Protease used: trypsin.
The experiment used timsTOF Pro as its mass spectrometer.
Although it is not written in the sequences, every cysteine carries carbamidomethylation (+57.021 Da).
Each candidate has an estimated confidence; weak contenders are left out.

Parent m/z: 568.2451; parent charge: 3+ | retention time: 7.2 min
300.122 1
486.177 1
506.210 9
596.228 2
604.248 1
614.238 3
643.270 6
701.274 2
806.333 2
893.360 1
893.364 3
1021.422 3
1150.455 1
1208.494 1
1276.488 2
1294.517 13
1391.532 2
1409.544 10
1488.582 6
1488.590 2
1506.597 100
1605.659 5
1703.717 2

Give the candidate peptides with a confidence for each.
PVPDSGEQSYHGCNR 0.99

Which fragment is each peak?
y4 506.210, y5 643.270, y6 806.333, y7 893.364, y8 1021.422, y9 1150.455, y10^2 604.248, y11 1294.517, y12 1409.544, y13 1506.597, y14 1605.659, y12-H2O 1391.532, y13-H2O 1488.590, int PDSGEQ 614.238

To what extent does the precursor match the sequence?
A theoretical m/z of 568.2461 puts the error at -1.8 ppm.

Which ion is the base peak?
Assignment for m/z 1506.597: y13, i.e. the last 13 residues (PDSGEQSYHGCNR), charge 1+.

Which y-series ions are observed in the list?
y4, y5, y6, y7, y8, y9, y10, y11, y12, y13 and y14.